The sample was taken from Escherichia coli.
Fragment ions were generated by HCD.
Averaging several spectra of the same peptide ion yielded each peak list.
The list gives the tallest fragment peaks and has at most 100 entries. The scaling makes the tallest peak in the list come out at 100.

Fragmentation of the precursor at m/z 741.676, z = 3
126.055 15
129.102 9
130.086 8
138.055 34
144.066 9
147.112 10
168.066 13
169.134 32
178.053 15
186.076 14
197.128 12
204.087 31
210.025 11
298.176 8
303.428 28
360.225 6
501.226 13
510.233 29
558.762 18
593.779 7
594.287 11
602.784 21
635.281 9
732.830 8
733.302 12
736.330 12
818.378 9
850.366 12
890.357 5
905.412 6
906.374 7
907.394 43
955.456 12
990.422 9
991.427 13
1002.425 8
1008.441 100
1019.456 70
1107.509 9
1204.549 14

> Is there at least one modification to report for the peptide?
Yes, the peptide carries oxidation on M6 and carbamidomethylation on C17.

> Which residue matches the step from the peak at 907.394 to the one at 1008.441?
Taking the difference yields 101.047, in agreement with threonine (T), residue mass 101.048.

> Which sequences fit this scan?
1. ISARGM(ox)GESNPVTGNTC(cam)DNVK	0.99

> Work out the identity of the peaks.
y1: 147.11
y3: 360.23
y5: 635.28
y6: 736.33
y7: 850.37
y8: 907.39
y9: 1008.44
y10: 1107.51
y11: 1204.55
y11^2+: 602.78
b8: 818.38
b9: 905.41
b10: 1019.46
b10^2+: 510.23
b11^2+: 558.76
y1-18: 129.10
y1-17: 130.09
y8-17: 890.36
y9-18: 990.42
y11-18^2+: 593.78
b10-64: 955.46
b10-17: 1002.43
b10-18^2+: 501.23
internal-PV-28: 169.13
internal-PV: 197.13
internal-PVT: 298.18

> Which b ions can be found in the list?
b8, b9, b10 and b11.